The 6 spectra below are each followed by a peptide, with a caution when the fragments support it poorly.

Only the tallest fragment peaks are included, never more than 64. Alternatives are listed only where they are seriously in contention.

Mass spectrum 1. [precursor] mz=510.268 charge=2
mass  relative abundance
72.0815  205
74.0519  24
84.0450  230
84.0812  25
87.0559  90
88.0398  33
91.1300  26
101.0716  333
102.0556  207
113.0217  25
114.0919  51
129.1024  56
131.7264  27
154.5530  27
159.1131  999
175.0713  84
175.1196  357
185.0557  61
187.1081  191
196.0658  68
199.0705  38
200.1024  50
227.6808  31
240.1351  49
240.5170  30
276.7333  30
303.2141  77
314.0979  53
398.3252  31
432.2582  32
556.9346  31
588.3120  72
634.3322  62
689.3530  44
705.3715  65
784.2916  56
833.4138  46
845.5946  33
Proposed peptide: SVQAAMEKR
Probability: 99%
Molecular formula: C41H74N14O14S
Monoisotopic mass: 1018.5230 Da
Share of listed intensity explained: 73%
Measured neutral mass: 1018.521 Da
Order not shown by the fragments: S1-V2, A5-M6
Annotated peaks: 72.0815 is imm(V), 84.0450 is imm(E-H2O), 84.0812 is imm(K-NH3), 101.0716 is imm(Q), 102.0556 is imm(E), 159.1131 is a2, 175.1196 is y1, 187.1081 is b2, 200.1024 is internal QA, 303.2141 is y2, 432.2582 is y3, 634.3322 is y5, 705.3715 is y6, 833.4138 is y7

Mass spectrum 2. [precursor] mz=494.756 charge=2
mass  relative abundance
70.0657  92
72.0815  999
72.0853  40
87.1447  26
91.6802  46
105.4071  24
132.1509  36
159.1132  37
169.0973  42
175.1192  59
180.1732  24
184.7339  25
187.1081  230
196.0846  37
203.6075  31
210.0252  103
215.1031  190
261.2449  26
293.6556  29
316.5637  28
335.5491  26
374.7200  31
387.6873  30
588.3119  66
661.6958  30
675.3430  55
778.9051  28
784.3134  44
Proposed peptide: VDVSPTSQR
Probability: 65%
Measured neutral mass: 987.497 Da
Annotated peaks: 70.0657 is imm(P), 72.0815 is imm(V), 175.1192 is y1, 187.1081 is a2, 215.1031 is b2, 588.3119 is y5, 675.3430 is y6

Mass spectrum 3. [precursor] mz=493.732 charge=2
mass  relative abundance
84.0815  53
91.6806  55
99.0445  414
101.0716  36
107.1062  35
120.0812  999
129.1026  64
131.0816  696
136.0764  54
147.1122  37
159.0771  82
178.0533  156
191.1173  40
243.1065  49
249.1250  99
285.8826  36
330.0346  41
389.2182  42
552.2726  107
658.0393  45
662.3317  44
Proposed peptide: SAFEYGGQK
Probability: 75%
Measured neutral mass: 985.449 Da
Annotated peaks: 84.0815 is imm(K-NH3), 101.0716 is imm(Q), 120.0812 is imm(F), 129.1026 is y1-H2O, 131.0816 is a2, 136.0764 is imm(Y), 147.1122 is y1, 159.0771 is b2, 243.1065 is internal GGQ, 389.2182 is y4, 552.2726 is y5

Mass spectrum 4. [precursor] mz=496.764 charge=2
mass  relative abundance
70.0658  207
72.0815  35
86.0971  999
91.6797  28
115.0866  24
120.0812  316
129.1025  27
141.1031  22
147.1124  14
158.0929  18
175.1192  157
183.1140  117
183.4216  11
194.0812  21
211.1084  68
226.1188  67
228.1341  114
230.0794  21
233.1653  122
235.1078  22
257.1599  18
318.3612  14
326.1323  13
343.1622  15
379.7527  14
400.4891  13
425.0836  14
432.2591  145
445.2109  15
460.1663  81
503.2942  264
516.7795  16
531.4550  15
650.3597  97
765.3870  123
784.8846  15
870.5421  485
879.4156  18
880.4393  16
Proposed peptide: LNDFASAVR
Probability: 90%
Molecular formula: C43H69N13O14
Monoisotopic mass: 991.5087 Da
Share of listed intensity explained: 63%
Measured neutral mass: 991.513 Da
Order not shown by the fragments: L1-N2, S6-V8
Annotated peaks: 72.0815 is imm(V), 86.0971 is imm(L/I), 120.0812 is imm(F), 158.0929 is y1-NH3, 175.1192 is y1, 211.1084 is b2-NH3, 228.1341 is b2, 230.0794 is internal ND, 257.1599 is y2-NH3, 326.1323 is b3-NH3, 343.1622 is b3, 432.2591 is y4, 503.2942 is y5, 650.3597 is y6, 765.3870 is y7

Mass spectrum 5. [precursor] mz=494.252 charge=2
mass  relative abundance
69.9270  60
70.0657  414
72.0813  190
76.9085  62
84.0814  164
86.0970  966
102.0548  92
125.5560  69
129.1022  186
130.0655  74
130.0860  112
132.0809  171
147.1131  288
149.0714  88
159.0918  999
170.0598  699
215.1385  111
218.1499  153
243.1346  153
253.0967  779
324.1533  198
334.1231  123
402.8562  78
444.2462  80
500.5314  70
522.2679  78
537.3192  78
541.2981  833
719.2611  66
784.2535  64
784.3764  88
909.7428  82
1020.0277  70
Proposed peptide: WM(ox)IPPEAK
Probability: 90%
Molecular formula: C46H70N10O12S
Monoisotopic mass: 986.4895 Da
Share of listed intensity explained: 60%
Measured neutral mass: 986.489 Da
Order not shown by the fragments: W1-M2, P5-E6
Annotated peaks: 70.0657 is imm(P), 84.0814 is imm(K-NH3), 86.0970 is imm(L/I), 102.0548 is imm(E), 129.1022 is y1-H2O, 130.0860 is y1-NH3, 147.1131 is y1, 159.0918 is imm(W), 218.1499 is y2, 324.1533 is internal PPE, 334.1231 is b2, 444.2462 is y4, 541.2981 is y5

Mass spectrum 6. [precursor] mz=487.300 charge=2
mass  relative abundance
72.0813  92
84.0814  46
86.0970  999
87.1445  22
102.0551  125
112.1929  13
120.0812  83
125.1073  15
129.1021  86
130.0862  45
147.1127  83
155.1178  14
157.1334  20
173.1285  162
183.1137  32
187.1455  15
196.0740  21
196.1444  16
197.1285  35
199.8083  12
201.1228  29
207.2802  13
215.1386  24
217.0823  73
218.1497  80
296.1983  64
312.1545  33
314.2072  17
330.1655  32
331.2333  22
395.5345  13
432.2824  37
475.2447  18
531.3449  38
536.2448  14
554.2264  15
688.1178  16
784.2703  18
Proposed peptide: LSEIVTLAK
Probability: 98%
Molecular formula: C44H80N10O14
Monoisotopic mass: 972.5855 Da
Share of listed intensity explained: 84%
Measured neutral mass: 972.585 Da
Order not shown by the fragments: L1-S2
Annotated peaks: 72.0813 is imm(V), 84.0814 is imm(K-NH3), 86.0970 is imm(L/I), 102.0551 is imm(E), 129.1021 is y1-H2O, 130.0862 is y1-NH3, 147.1127 is y1, 173.1285 is a2, 183.1137 is b2-H2O, 187.1455 is internal TL-CO, 197.1285 is internal TL-H2O, 201.1228 is b2, 215.1386 is internal TL, 217.0823 is internal SE, 218.1497 is y2, 312.1545 is b3-H2O, 314.2072 is y3-NH3, 330.1655 is b3, 331.2333 is y3, 432.2824 is y4, 531.3449 is y5

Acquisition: Organism of origin: Mus musculus. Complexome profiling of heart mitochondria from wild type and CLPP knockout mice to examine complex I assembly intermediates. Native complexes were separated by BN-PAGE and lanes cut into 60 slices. The digesting enzyme was trypsin. Acquisition was done on Q Exactive. The peak lists were processed by MaxQuant, which moves fragments of known charge to their 1+ m/z.